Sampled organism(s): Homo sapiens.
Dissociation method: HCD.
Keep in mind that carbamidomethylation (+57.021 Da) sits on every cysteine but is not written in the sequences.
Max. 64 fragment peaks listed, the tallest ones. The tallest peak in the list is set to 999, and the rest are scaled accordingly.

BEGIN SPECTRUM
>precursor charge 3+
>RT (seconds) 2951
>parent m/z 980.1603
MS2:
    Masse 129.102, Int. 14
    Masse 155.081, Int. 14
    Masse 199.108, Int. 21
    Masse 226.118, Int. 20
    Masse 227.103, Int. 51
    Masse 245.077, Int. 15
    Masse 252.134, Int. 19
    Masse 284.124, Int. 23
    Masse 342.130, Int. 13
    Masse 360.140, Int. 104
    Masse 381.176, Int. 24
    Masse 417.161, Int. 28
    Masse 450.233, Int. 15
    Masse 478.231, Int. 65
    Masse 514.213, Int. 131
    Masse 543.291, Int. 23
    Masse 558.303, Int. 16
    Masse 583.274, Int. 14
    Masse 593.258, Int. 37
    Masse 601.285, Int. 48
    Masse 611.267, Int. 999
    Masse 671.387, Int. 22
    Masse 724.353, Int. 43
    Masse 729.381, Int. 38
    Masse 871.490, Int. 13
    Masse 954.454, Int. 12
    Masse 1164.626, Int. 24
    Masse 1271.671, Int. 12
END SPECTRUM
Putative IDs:
1. DKDEIKPQGFISLQGTQVTELPPGPED (90%)
Mods: none | Chemical formula: C129H204N32O46 | Theoretical neutral mass: 2937.4607 Da | Backbone bonds with an ion: 9 of 26 | Protein match: Rho GTPase-activating protein 22 (ARHGAP22, Q7Z5H3) | Taxon: Homo sapiens | Precursor neutral mass: 2937.459 Da | Order not fixed by the main ion series: D1-I5, P7-I11, S12-V18, T19-E20, P25-D27
Interpreted peaks: int. PG at 155.081, b_2-H2O at 226.118, b_2-NH3 at 227.103, y_2-H2O at 245.077, int. PPG at 252.134, int. GPE at 284.124, b_3-NH3 at 342.130, y_3 at 360.140, int. PGPE at 381.176, y_4 at 417.161, int. PPGPE at 478.231, y_5 at 514.213, int. PQGFI at 543.291, b_5-H2O at 583.274, y_6-H2O at 593.258, b_5 at 601.285, y_6 at 611.267, y_7 at 724.353, b_6 at 729.381, y_9 at 954.454, b_21++ at 1164.626, b_11 at 1271.671